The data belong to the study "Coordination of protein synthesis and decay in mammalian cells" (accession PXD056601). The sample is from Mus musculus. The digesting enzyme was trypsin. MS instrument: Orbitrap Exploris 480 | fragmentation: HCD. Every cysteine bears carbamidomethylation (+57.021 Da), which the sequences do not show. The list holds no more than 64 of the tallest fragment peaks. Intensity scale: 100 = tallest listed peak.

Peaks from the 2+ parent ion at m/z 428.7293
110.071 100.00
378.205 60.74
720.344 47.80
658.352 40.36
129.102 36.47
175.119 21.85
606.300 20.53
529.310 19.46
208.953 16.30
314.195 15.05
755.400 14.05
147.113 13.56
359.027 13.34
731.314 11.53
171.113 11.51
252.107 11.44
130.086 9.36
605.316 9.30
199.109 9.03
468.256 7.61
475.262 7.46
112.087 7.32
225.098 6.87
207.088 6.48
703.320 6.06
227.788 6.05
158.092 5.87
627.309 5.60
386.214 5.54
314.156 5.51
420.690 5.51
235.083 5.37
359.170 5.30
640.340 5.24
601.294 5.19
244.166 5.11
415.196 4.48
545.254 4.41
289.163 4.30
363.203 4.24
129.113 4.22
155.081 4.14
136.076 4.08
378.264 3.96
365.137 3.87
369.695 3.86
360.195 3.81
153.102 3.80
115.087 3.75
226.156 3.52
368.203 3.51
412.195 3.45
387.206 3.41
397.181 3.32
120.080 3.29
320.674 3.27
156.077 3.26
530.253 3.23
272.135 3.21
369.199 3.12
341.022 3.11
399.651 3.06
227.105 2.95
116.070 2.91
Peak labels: imm(R-NH3) (112.087), y1-H2O (129.102), imm(R) (129.113), y1-NH3 (130.086), y1 (147.113), a2 (171.113), b2 (199.109), y2-H2O (226.156), y2 (244.166), y5-H2O++ (320.674), y6-H2O++ (369.199), y6-NH3++ (369.695), y6++ (378.205), int EER-H2O (397.181), int EER (415.196), y4 (529.310), y5-H2O (640.340), y5 (658.352), y6 (755.400)
Candidates:
1. TPEERPK [98%]
Mods: none; Elemental formula: C36H61N11O13; Neutral mass: 855.444 Da; Order not fixed by the main ion series: E4-R5